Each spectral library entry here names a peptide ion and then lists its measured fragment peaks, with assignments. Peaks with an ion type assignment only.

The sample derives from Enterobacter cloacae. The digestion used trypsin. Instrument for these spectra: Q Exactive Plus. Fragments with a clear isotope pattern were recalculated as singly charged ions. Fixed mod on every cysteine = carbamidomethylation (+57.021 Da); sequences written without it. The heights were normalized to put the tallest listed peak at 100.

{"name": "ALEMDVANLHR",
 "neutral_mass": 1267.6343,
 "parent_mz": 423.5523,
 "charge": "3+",
 "data": [[88.04, 8.0, "D immonium"], [102.06, 11.3, "E immonium"], [104.05, 18.6, "M immonium"], [110.07, 28.9, "H immonium"], [143.12, 13.6, "int VA-CO"], [157.13, 100.0, "a2+"], [158.09, 10.0, "y1-NH3+"], [171.11, 4.8, "int VA"], [175.12, 52.2, "y1+"], [185.13, 22.3, "b2+"], [247.08, 12.1, "int MD"], [286.14, 6.4, "int DVA"], [305.68, 9.7, "y5++"], [312.18, 13.0, "y2+"], [425.26, 9.5, "y3+"], [533.76, 4.9, "y9-H2O++"], [539.31, 32.8, "y4+"], [593.31, 6.1, "y5-NH3+"], [610.34, 75.1, "y5+"], [709.41, 23.4, "y6+"], [824.44, 41.1, "y7+"], [844.39, 22.2, "b8+"], [955.47, 5.0, "y8+"]]}
Probability: 99%

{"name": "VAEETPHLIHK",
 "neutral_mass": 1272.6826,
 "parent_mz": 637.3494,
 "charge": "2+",
 "data": [[102.06, 15.3, "E immonium"], [110.07, 19.3, "H immonium"], [129.10, 23.8, "y1-H2O+"], [130.09, 11.3, "y1-NH3+"], [143.12, 53.0, "a2+"], [147.11, 24.4, "y1+"], [171.11, 71.1, "b2+"], [266.16, 13.9, "y2-H2O+"], [284.17, 24.9, "y2+"], [300.16, 17.2, "b3+"], [330.13, 10.0, "int AEE"], [342.13, 6.2, "int EET-H2O"], [360.14, 6.6, "int EET"], [397.26, 16.4, "y3+"], [429.20, 6.2, "b4+"], [461.29, 9.0, "int PHLI"], [510.34, 7.6, "y4+"], [598.35, 7.1, "int PHLIH"], [628.35, 6.1, "p-H2O++"], [647.41, 12.2, "y5+"], [744.45, 100.0, "y6+"], [845.50, 27.0, "y7+"], [877.45, 6.7, "b8+"], [974.55, 15.9, "y8+"], [990.53, 11.7, "b9+"], [1085.58, 31.5, "y9-H2O+"], [1103.59, 53.9, "y9+"], [1156.61, 11.6, "y10-H2O+"], [1174.63, 46.4, "y10+"]]}
Probability: 99%